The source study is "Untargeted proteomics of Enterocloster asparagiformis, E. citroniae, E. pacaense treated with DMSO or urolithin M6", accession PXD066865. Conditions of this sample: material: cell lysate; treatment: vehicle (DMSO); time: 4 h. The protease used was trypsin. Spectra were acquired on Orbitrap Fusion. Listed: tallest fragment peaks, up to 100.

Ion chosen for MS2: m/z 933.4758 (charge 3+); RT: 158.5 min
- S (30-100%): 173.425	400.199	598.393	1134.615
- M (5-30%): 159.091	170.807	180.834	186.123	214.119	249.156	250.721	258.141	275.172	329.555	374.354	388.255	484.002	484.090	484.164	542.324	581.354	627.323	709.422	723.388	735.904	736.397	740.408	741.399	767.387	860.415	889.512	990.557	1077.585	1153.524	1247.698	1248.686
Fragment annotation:
  275.17 y2
  388.26 y3
  598.39 y5
  889.51 y7
  990.56 y8
  1077.59 y9
  1134.62 y10
  1247.70 y11
  214.12 b2
  400.20 b3
  627.32 b5
  740.41 b6
  258.14 y2-NH3
  709.42 y6-NH3
  723.39 b6-NH3
  186.12 a2
  159.09 imm W
Suggested sequence: [Carbamyl]-AVWLNIYNSADNFLGSTYQPLLQK
Estimated confidence: 0.85
PTMs: carbamylation on the N-terminus
Formula: C129H192N32O38
Monoisotopic mass: 2797.4075 Da
Precursor mass error: -0.7 ppm
Intensity explained: 58%
Bonds covered: 12 of 23
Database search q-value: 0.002
Protein: Sugar-binding protein (WMQ36_28055, A0ABV1DFM2)
Taxon: Enterocloster hominis